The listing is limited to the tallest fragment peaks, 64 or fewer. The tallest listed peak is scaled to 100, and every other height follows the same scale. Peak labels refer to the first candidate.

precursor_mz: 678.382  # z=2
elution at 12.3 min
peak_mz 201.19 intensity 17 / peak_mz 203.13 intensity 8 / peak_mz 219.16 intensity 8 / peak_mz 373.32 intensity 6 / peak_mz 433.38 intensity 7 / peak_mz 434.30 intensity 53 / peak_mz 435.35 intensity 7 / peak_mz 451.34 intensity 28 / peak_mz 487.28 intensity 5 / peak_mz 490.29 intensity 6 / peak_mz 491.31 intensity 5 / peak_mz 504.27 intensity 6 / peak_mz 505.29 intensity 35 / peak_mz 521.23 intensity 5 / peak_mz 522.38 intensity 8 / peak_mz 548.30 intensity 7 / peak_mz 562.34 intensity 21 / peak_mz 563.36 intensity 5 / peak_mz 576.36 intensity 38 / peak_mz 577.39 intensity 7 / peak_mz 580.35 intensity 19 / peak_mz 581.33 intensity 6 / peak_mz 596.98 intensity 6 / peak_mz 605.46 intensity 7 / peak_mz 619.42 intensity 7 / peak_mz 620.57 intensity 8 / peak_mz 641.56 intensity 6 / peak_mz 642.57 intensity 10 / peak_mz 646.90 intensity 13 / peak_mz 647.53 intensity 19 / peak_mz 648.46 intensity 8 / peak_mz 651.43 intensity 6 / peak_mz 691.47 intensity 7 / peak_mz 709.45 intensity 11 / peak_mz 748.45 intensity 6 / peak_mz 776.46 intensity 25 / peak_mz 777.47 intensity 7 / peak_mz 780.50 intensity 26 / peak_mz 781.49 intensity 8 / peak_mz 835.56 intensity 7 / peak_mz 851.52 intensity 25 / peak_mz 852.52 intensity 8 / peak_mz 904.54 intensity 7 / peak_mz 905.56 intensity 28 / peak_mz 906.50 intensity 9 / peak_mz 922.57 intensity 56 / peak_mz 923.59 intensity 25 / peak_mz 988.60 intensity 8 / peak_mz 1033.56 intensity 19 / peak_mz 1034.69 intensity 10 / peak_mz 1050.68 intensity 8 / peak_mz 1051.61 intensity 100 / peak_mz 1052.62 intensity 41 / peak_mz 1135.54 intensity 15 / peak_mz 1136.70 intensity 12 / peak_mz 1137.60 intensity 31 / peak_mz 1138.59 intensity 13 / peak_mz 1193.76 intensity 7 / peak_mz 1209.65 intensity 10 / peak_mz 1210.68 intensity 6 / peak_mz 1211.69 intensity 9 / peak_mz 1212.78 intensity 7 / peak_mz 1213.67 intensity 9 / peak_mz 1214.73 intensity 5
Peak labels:
  451.34 y1 +K[iTRAQ8plex]
  580.35 y2 +E
  709.45 y3 +E
  780.50 y4 +A
  851.52 y5 +A
  922.57 y6 +A
  434.30 b1 +[iTRAQ8plex]-E
  505.29 b2 +A
  576.36 b3 +A
  647.53 b4 +A
  776.46 b5 +E
  433.38 y1-H2O
  562.34 y2-H2O
  691.47 y3-H2O
  904.54 y6-H2O
  487.28 b2-H2O
  548.30 a3
  619.42 a4
  748.45 a5
  905.56 b6 or y6-NH3
  435.35 b1 isotope
  577.39 b3 isotope
  581.33 y2 isotope
  648.46 b4 isotope
  777.47 b5 isotope
  781.49 y4 isotope
  852.52 y5 isotope
  923.59 y6 isotope
Top hit: [iTRAQ8plex]-EAAAEEK[iTRAQ8plex]
Confidence: 0.99
Modified residues: an iTRAQ 8-plex tag on the N-terminus and an iTRAQ 8-plex tag on K7; Molecular formula: C44[13C]14H98N14[15N]2O20; Matched intensity: 53%; Bonds covered: 6 of 6; Observed mass: 1354.749 Da; Residues whose order the peaks leave open: none

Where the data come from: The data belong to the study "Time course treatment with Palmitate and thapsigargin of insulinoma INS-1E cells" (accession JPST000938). Organism of origin: Rattus rattus. Conditions of this sample: material: INS-1E insulinoma cells; strain: INS-1E. Protein digestion was performed with trypsin. Fragmentation: CID; instrument: LTQ Orbitrap Velos. Low-resolution MS/MS; allow 0.5 m/z on fragment masses.